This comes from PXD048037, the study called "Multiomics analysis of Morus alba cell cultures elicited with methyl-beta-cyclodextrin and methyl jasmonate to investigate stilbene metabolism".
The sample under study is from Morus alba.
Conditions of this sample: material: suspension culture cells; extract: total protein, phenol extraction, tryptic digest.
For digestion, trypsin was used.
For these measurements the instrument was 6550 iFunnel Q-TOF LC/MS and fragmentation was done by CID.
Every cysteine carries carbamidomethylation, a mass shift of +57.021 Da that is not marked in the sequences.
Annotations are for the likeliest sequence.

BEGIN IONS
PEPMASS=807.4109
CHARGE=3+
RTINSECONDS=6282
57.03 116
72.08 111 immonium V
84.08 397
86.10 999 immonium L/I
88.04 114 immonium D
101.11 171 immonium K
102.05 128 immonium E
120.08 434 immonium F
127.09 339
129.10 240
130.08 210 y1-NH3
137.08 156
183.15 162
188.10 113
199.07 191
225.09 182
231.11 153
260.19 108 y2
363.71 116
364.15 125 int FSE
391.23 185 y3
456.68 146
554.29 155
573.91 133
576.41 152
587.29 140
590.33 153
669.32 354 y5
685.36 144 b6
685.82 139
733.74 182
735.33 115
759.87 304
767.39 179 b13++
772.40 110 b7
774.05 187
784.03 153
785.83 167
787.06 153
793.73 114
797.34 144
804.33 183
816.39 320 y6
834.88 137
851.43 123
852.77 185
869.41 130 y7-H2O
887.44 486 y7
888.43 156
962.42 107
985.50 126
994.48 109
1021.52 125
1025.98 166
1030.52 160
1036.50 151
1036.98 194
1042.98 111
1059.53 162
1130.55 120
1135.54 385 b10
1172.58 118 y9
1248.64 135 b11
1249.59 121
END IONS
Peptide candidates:
#1 FITHSVSFSEINK[+43.0058]AFDYMLK (prob. 0.40)
Precursor neutral mass: 2419.211 Da